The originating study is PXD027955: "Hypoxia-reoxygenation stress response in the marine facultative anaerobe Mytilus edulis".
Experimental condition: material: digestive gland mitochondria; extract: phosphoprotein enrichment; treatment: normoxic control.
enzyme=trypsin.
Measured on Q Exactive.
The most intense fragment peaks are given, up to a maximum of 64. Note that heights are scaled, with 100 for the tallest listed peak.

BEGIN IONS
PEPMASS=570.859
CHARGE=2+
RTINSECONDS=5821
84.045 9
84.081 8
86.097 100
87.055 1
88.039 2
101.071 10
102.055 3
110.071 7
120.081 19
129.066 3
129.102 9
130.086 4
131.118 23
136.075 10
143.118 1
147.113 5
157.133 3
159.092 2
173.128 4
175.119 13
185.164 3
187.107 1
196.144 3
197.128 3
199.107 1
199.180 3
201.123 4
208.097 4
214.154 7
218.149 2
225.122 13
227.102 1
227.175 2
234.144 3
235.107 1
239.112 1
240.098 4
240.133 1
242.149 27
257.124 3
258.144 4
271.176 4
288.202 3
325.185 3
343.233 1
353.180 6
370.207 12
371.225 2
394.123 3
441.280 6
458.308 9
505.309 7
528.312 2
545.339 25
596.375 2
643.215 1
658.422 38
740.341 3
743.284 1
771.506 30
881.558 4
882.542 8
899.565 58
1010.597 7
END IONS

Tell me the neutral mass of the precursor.
1139.703 Da, which is the difference m/z − 1.00728 multiplied by 2.

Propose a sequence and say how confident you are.
LQQILSGLLR
Reliability: near certain

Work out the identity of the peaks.
86.097: Imm-L/I
899.565: y8
658.422: y6
771.506: y7
242.149: b2
545.339: y5
175.119: y1
225.122: b2-NH3
370.207: b3
101.071: Imm-Q
458.308: y4
84.045: Imm-Q-NH3
882.542: y8-NH3
505.309: y9-H2O²⁺
1010.597: y9-NH3
214.154: a2
353.180: b3-NH3
441.280: y4-NH3
201.123: LS internal
881.558: y8-H2O
258.144: LSG internal
173.128: LS-CO internal
271.176: y2-NH3
199.180: IL-CO internal
257.124: QQ internal
288.202: y2
371.225: ILSG internal
528.312: y5-NH3
227.175: IL internal
596.375: b5
240.133: LSG-H2O internal

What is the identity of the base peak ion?
m/z 86.097 is Imm-L/I: the immonium ion of leucine or isoleucine.

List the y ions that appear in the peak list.
y1, y2, y4, y5, y6, y7 and y8.

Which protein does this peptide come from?
ADPGK (MEDL_43337, A0A8S3THE2), residues 35 to 44.

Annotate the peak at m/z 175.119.
m/z 175.119 is y1: the last residue (R), charge 1+.